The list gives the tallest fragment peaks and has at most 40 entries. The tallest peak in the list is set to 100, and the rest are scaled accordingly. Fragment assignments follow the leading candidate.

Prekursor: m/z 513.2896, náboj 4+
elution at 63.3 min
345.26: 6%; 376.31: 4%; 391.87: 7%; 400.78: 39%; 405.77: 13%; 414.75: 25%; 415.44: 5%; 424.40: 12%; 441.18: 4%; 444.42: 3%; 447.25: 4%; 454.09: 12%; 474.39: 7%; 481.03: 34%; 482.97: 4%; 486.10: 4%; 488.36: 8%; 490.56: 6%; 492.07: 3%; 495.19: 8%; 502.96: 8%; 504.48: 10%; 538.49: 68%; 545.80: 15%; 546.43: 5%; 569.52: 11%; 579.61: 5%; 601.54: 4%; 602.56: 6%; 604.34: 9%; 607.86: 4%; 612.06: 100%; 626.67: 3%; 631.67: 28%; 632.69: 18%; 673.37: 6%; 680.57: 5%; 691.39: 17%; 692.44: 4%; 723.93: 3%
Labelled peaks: [(376.31, "y(1) +K(+229.16)"), (424.40, "y(3)++ +NK(+229.16)"), (481.03, "y(4)++ +L"), (538.49, "y(5)++ +D"), (612.06, "y(6)++ +F"), (680.57, "y(7)++ +H"), (454.09, "y(7)+++"), (723.93, "y(8)++ +S"), (569.52, "y(10)+++ +VC(+57.02)"), (345.26, "b(1) +(+229.16)-D"), (444.42, "b(2) +V"), (604.34, "b(3) +C(+57.02)"), (691.39, "b(4) +S"), (414.75, "b(5)++ +H"), (488.36, "b(6)++ +F"), (545.80, "b(7)++ +D"), (673.37, "b(4)-H2O"), (405.77, "b(5)-H2O++"), (692.44, "b(4) M+1")]
Top candidate: (+229.16)-DVC(+57.02)SHFDLNK(+229.16)K(+229.16)
Assignment confidence: 0.99
Modified residues: a TMT 6/10/11-plex tag on the N-terminus, carbamidomethylation on C3, a TMT 6/10/11-plex tag on K10 and a TMT 6/10/11-plex tag on K11
Monoisotopic mass: 2049.1286 Da
Precursor mass error: +0.3 ppm
Explained intensity: 66%
Cleavages seen: 9 of 10
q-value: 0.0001
Protein: Nucleolar pre-ribosomal-associated protein 1 (URB1, O60287)
Residues: 167-177
Measured neutral mass: 2049.129 Da
Order taken from the database: N9-K10

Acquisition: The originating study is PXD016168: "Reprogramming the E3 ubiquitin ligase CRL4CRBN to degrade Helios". The sample was taken from Homo sapiens. Proteins were subjected to digestion with trypsin. Mass spectrometer: Orbitrap Fusion Lumos. Fragmentation method: CID. Low-resolution MS/MS; allow 0.5 m/z on fragment masses.